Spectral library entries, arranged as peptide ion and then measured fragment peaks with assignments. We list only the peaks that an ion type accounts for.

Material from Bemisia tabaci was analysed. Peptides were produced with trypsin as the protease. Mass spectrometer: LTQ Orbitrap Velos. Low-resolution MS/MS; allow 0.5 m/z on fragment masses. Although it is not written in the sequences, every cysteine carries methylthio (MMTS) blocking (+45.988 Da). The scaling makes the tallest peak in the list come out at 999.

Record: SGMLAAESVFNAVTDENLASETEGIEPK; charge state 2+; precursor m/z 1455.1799
543.31	110	y5
672.40	62	y6
773.36	183	y7
774.43	84	y7 13C
828.42	67	b9-18
902.41	139	y8
989.38	535	y9
990.40	221	y9 13C
1042.38	64	y10-18
1060.36	302	y10
1061.35	163	y10 13C
1161.35	120	b12-17
1173.56	85	y11
1174.39	70	y11 13C
1178.36	202	b12
1179.37	82	b12 13C
1259.49	113	b13-18
1277.51	165	b13
1287.54	234	y12
1288.51	140	y12 13C
1378.58	67	b14
1416.49	242	y13
1493.61	64	b15
1494.51	71	b15 13C
1531.48	281	y14
1532.46	250	y14 13C
1615.54	84	y15-17
1622.43	78	b16
1632.51	999	y15
1633.49	611	y15 13C
1731.59	406	y16
1732.56	324	y16 13C
1736.48	69	b17
1802.68	444	y17
1803.69	186	y17 13C
1849.64	214	b18
1850.62	183	b18 13C
1899.79	62	y18-17
1916.75	293	y18
1917.63	341	y18 13C
1920.74	155	b19
1921.74	151	b19 13C
Match probability: 90%

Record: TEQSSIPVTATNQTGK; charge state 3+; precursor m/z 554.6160
231.12	206	b2
411.03	265	y8^2
421.80	112	b8^2
472.20	414	b9^2
498.85	552	b10-18^2
507.96	172	b10^2
508.89	999	y10^2
533.13	224	b5
599.90	94	y12-18^2
628.25	400	b6-18
646.26	564	b6
647.33	131	b6 13C
648.32	467	y6
649.31	115	y6 13C
716.48	292	y14^2
719.39	203	y7
743.33	136	b7
820.35	284	y8
842.40	177	b8
Match probability: 99%

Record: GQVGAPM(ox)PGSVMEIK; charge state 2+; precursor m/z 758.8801
413.43	208	b5
520.30	112	y4
552.85	323	y10^2
619.24	61	y5
657.21	202	b7
658.24	48	b7 13C
666.51	444	y13^2
706.28	42	y6
750.00	422	precursor-18^2
860.39	284	y8
861.42	150	y8 13C
980.57	213	b11-17
981.42	130	b11-17 13C
997.32	95	b11
1104.39	999	y10
1105.35	593	y10 13C
1175.45	53	y11
1232.40	188	y12
1233.41	100	y12 13C
1370.40	70	b14
1371.50	43	b14 13C
Match probability: 99%

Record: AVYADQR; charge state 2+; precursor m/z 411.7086
143.18	107	a2
171.18	175	b2
303.40	89	y2
326.99	338	y5^2
334.47	78	b3
377.51	39	a4
418.45	65	y3
489.32	178	y4
490.32	11	y4 13C
520.24	59	b5
652.47	999	y5
653.29	68	y5 13C
Match probability: 99%